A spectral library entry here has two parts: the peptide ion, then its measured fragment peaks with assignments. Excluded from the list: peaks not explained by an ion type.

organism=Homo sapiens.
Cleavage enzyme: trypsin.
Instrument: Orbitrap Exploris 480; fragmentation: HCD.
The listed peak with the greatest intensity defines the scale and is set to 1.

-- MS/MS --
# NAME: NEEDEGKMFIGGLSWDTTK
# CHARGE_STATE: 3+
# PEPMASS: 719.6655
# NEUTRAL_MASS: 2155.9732
Ion m/z	Relative intensity	assignment
964.474	1.00	y9
129.102	0.95	y1-H2O
120.081	0.71	F immonium
737.348	0.46	y6
244.093	0.40	b2
216.098	0.37	a2
147.113	0.36	y1
226.083	0.26	b2-H2O
907.451	0.24	y8
650.317	0.24	y5
1224.631	0.23	y11
1077.556	0.23	y10
349.208	0.22	y3
464.235	0.22	y4
245.077	0.18	int. ED
248.161	0.16	y2
1080.426	0.14	b9
933.363	0.14	b8
1355.673	0.13	y12
373.137	0.09	b3
957.452	0.06	y17++
488.162	0.06	b4
356.109	0.06	b3-NH3
617.208	0.05	b5
389.148	0.05	int. SWD
802.327	0.05	b7
430.195	0.03	int. DEGK
Conf.: almost certain, 99%

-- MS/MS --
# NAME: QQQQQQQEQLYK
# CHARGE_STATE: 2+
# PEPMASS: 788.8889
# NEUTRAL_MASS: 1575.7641
Ion m/z	Relative intensity	assignment
240.098	1.00	b2-NH3
779.888	0.84	p-H2O++
368.157	0.80	b3-NH3
310.176	0.73	y2
257.124	0.68	b2
1064.535	0.51	y8
551.319	0.49	y4
919.444	0.46	y7-NH3
147.113	0.44	y1
423.259	0.42	y3
Conf.: almost certain, 99%